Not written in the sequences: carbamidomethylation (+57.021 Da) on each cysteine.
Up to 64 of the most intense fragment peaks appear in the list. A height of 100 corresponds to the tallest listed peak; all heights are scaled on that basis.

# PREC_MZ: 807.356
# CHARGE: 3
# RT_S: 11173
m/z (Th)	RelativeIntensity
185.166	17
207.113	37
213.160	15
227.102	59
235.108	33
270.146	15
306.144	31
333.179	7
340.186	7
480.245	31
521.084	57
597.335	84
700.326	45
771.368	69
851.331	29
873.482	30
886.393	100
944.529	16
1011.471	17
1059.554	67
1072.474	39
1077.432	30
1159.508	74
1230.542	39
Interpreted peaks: 333.179: y(3) +GEK, 480.245: y(4) +F, 700.326: y(6) +GY, 771.368: y(7) +A, 886.393: y(8) +D, 1072.474: y(9) +W, 1159.508: y(10) +S, 1230.542: y(11) +A, 235.108: b(2) +AY, 306.144: b(3) +A, 851.331: b(8), 1077.432: b(10) +PE, 207.113: a(2), 227.102: int(PE), 340.186: int(PEL)
Best candidate: AYAAEQGCPELASWDAGYFGEK, 99%
Mods: only the fixed ones | Calculated mass: 2419.0427 Da | Matched intensity: 67% | Cleavages seen: 12 of 21 | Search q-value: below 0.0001 | From protein: oligopeptidase A (prlC, Q88RN3) | Location: 321-342 | Species: Pseudomonas putida | Measured neutral mass: 2419.046 Da | Residues the ladder does not order: A1-Y2, A4-C8, P9-E10, G17-Y18, G20-K22

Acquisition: Sample from Pseudomonas putida KT2440. Sample details: strain: PaW85 (KT2440 isogenic); material: whole cells; genotype: truA deletion; medium: M9 glucose + casamino acids; time: mid-log phase. The digesting enzyme was trypsin. The measurements were made on LTQ Orbitrap XL.